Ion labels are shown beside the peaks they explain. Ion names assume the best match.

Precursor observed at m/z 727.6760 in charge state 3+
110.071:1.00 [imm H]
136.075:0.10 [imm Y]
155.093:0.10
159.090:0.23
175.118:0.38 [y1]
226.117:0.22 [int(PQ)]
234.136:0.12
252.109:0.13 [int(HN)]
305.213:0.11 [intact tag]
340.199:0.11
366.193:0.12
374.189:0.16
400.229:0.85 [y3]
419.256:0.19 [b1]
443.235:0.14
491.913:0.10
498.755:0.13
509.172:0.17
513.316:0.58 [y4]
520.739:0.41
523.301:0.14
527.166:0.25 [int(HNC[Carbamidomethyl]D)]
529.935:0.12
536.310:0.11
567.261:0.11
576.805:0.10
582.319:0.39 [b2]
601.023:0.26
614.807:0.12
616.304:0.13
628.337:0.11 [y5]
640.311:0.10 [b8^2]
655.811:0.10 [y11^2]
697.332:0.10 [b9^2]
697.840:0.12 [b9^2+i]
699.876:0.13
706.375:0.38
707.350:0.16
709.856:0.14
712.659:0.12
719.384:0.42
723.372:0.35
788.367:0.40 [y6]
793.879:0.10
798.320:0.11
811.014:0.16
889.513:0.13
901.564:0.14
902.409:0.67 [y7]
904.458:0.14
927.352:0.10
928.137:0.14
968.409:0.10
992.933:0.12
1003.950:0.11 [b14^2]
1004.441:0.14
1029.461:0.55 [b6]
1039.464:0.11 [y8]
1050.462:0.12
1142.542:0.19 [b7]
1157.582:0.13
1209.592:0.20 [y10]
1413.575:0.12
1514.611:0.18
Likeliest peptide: [TMTpro]-NYC[Carbamidomethyl]ETGLHNC[Carbamidomethyl]DIPQR - confident, 99%
PTMs: a TMTpro tag on the N-terminus, carbamidomethylation on C3 and carbamidomethylation on C10
Chemical formula: C84[13C]7H142N26[15N]2O30S2
Calculated monoisotopic mass: 2180.0064 Da
From protein: Nidogen-1 (NID1, P14543)
Position in protein: 760-774
Taxon: Homo sapiens
Observed mass: 2180.006 Da
Specificity: one end was not made by the enzyme

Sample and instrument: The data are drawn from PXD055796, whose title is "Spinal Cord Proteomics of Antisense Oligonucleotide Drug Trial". Taxonomy: Homo sapiens. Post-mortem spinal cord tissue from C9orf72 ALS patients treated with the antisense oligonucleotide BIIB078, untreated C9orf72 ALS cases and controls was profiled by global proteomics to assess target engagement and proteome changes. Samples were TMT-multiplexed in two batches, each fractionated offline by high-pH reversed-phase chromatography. Recorded for this sample: run type: fraction series; material: spinal cord tissue; extract: high-pH reversed-phase peptide fraction; fraction: 49. Digestion was done with trypsin. Instrument: Orbitrap Astral, HCD.